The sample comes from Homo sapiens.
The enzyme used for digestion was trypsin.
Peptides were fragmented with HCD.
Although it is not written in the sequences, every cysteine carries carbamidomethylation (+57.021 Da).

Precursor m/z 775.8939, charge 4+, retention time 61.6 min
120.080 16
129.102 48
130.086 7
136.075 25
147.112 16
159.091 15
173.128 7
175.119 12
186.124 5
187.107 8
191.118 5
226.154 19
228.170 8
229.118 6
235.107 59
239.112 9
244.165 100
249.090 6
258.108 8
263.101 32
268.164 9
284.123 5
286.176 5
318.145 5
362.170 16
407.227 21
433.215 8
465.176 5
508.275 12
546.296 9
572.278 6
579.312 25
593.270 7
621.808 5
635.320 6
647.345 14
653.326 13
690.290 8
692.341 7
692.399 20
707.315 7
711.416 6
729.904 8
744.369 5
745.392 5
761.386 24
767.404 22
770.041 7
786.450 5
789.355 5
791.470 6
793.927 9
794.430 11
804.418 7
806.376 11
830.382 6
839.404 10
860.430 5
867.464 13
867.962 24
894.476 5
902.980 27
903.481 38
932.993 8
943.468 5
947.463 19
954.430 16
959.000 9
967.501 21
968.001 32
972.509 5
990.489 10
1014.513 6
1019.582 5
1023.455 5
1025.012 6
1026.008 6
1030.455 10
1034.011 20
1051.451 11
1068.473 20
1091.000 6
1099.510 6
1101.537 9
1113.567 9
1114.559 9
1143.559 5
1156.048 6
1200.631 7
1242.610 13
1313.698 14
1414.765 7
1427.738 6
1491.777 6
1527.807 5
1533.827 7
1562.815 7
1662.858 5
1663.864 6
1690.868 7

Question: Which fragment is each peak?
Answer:
mz,ion
120.080,immonium F
129.102,y1-H2O
130.086,y1-NH3
136.075,immonium Y
147.112,y1
159.091,immonium W
226.154,y2-H2O
228.170,internal VK
229.118,internal VE
235.107,a2
244.165,y2
263.101,b2
268.164,internal IAT-H2O
286.176,internal IAT
362.170,b3
407.227,y3
465.176,internal YWD
508.275,y4
579.312,y5
593.270,internal KYWD
635.320,b5-H2O
653.326,b5
692.399,y6
729.904,y13^2
791.470,y7
793.927,y14^2
794.430,y14^2 iso1
839.404,b6
867.464,y15^2
867.962,y15^2 iso1
902.980,y16^2
903.481,y16^2 iso1
954.430,b7
967.501,y17^2
968.001,y17^2 iso1
1019.582,y9
1051.451,b8-NH3
1068.473,b8

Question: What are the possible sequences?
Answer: DFVKYWDNVEAFQARPDDLVIATYPK 99%

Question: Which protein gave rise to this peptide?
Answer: Sulfotransferase 1E1 (SULT1E1, P49888), residues 22 to 47.